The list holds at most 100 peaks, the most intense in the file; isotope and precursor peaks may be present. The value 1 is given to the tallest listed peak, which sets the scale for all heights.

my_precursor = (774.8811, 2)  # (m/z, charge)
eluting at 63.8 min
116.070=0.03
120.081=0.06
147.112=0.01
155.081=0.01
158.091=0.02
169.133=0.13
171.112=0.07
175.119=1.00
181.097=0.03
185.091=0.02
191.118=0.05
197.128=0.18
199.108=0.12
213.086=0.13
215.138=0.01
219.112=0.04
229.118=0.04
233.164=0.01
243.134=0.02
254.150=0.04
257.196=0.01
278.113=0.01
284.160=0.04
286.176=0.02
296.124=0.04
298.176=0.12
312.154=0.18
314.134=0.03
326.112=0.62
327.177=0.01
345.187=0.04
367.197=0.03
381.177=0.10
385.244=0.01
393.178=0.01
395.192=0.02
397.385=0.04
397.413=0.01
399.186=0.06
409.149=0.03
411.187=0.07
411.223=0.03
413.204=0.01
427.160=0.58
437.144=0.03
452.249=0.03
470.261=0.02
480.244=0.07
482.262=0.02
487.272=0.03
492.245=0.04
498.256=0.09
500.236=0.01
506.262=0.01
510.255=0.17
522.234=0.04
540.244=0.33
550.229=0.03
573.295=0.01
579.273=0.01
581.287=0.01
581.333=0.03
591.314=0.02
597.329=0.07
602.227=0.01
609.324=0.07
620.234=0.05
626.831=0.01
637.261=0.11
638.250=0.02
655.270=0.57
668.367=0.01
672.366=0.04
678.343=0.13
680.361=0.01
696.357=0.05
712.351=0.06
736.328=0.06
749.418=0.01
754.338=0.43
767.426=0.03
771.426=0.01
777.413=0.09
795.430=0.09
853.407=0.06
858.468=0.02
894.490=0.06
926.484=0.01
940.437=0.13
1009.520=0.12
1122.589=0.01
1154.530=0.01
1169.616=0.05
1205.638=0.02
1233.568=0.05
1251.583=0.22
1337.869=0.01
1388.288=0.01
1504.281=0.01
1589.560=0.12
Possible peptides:
- VPTPDVSVVDLTC(+47.98)R	very likely
Elemental formula: C64H109N17O25S; Calculated mass: 1547.7501 Da; Error: -1.6 ppm; Bonds covered: 12 of 13; Measured neutral mass: 1547.748 Da
Peaks accounted for: 175.119 is y1, 326.112 is y2, 427.160 is y3, 540.244 is y4, 655.270 is y5, 754.338 is y6, 853.407 is y7, 940.437 is y8, 1154.530 is y10, 1251.583 is y11, 197.128 is b2, 298.176 is b3, 510.255 is b5, 609.324 is b6, 696.357 is b7, 795.430 is b8, 894.490 is b9, 1009.520 is b10, 158.091 is y1-17, 409.149 is y3-18, 522.234 is y4-18, 637.261 is y5-18, 736.328 is y6-18, 1233.568 is y11-18, 492.245 is b5-18, 591.314 is b6-18, 678.343 is b7-18, 777.413 is b8-18, 1205.638 is b12-18, 169.133 is a2, 482.262 is a5, 767.426 is a8, 171.112 is PT-28 internal, 181.097 is PT-18 internal, 185.091 is PD-28 internal, 199.108 is PT internal, 213.086 is PD internal, 215.138 is LT internal, 229.118 is DL internal, 286.176 is VSV internal, 296.124 is TPD-18 internal, 312.154 is PDV internal, 314.134 is TPD internal, 385.244 is VSVV internal, 399.186 is PDVS internal, 411.187 is PTPD internal, 413.204 is TPDV internal, 498.256 is PDVSV internal

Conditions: The sample derives from Schistosoma mansoni. Experimental condition: material: esophageal fragment of adult worm; time: adult, 45 days after mouse infection. The sample was digested using trypsin. The instrument was Q Exactive HF.